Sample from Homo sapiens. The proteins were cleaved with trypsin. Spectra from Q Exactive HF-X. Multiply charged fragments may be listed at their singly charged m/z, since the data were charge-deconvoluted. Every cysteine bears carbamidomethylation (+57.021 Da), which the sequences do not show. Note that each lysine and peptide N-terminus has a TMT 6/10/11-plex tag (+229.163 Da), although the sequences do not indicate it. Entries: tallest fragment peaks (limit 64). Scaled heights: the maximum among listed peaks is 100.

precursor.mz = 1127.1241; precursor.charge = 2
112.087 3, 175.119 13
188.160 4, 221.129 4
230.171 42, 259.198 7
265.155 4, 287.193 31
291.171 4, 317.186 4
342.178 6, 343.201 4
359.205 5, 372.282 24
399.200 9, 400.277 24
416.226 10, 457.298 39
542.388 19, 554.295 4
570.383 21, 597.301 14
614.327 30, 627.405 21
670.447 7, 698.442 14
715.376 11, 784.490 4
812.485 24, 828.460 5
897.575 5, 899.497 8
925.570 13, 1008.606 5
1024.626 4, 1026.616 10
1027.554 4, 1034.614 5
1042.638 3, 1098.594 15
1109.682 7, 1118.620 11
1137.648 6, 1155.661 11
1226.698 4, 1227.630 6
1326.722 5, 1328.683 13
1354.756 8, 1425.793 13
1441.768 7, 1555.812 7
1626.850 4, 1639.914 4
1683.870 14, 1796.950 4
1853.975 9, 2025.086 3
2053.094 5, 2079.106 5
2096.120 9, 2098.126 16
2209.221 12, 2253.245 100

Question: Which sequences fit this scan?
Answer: GLGLGANLTEAQALTPTGPSR
Probability correct: 99%

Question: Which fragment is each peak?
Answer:
| m/z | ion |
|---|---|
| 175.119 | y1 +R |
| 359.205 | y3 +PS |
| 416.226 | y4 +G |
| 614.327 | y6 +PT |
| 715.376 | y7 +T |
| 828.460 | y8 +L |
| 899.497 | y9 +A |
| 1027.554 | y10 +Q |
| 1098.594 | y11 +A |
| 1227.630 | y12 +E |
| 1328.683 | y13 +T |
| 1441.768 | y14 +L |
| 1555.812 | y15 +N |
| 1626.850 | y16 +A |
| 1683.870 | y17 +G |
| 1796.950 | y18 +L |
| 1853.975 | y19 +G |
| 287.193 | b1 +G |
| 400.277 | b2 +L |
| 457.298 | b3 +G |
| 570.383 | b4 +L |
| 627.405 | b5 +G |
| 698.442 | b6 +A |
| 812.485 | b7 +N |
| 925.570 | b8 +L |
| 1026.616 | b9 +T |
| 1155.661 | b10 +E |
| 1226.698 | b11 +A |
| 1354.756 | b12 +Q |
| 1425.793 | b13 +A |
| 1639.914 | b15 +LT |
| 342.178 | y3-NH3 |
| 399.200 | y4-NH3 |
| 597.301 | y6-NH3 |
| 1008.606 | b9-H2O |
| 1137.648 | b10-H2O |
| 259.198 | a1 |
| 372.282 | a2 |
| 542.388 | a4 |
| 670.447 | a6 |
| 784.490 | a7 |
| 897.575 | a8 |
| 1118.620 | precursor-NH3^2 |
| 2253.245 | precursor |
| 112.087 | R-NH3 immonium |
| 230.171 | intact tag |

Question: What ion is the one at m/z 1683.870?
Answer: Assignment for m/z 1683.870: y17, i.e. the last 17 residues (GANLTEAQALTPTGPSR), charge 1+.